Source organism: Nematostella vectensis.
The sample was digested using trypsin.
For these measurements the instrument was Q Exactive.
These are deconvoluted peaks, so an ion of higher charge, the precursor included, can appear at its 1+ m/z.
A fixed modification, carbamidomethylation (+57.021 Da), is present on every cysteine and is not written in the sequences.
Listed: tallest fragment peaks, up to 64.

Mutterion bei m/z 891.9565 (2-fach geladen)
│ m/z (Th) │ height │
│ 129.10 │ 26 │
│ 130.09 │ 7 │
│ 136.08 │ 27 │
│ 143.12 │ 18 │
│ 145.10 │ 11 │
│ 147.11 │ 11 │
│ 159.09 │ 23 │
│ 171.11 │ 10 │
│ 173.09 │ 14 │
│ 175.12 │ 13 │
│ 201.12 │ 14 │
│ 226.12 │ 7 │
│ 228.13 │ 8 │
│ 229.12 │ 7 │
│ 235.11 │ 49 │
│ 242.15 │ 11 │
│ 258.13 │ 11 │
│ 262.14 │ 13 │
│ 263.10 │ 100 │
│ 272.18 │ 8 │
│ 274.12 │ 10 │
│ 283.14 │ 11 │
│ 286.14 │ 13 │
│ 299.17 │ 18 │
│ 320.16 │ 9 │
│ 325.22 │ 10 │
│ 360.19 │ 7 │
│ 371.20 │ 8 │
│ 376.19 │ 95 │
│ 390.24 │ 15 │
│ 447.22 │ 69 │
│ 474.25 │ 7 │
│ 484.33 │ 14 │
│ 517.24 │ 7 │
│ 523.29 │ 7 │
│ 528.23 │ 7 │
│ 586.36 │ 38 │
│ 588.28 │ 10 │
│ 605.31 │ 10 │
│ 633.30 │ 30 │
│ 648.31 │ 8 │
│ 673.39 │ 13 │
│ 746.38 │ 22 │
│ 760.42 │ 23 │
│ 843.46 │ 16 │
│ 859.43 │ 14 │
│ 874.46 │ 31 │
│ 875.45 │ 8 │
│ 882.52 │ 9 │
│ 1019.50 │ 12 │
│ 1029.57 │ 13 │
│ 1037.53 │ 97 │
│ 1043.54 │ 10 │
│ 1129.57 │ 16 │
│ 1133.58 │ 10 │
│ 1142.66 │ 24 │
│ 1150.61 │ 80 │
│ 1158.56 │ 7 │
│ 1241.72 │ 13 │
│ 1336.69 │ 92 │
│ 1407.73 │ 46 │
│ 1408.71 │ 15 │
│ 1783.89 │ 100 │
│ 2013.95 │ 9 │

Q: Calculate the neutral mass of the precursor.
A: (m/z − 1.00728) × 2 = 1781.898 Da.

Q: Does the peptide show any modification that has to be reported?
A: No reportable modification.

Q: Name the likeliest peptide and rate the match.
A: DFLAWLYNSSPVKDK, near certain

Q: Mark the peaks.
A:
ion	m/z
y1-H2O	129.10
y1-NH3	130.09
imm(Y)	136.08
y1	147.11
imm(W)	159.09
a2	235.11
int(AW)	258.13
y2	262.14
b2	263.10
int(PVK)	325.22
b3	376.19
y3	390.24
b4	447.22
y5	586.36
a5	605.31
b5	633.30
y6	673.39
b6	746.38
y7	760.42
y8	874.46
y9	1037.53
y10-NH3	1133.58
y10	1150.61
y11	1336.69
y12	1407.73

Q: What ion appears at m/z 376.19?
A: It is b3 at m/z 376.19: the first 3 residues (DFL), charge 1+.

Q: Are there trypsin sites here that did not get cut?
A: The count is 1, after K13.

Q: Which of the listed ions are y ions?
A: y1, y2, y3, y5, y6, y7, y8, y9, y10, y11 and y12.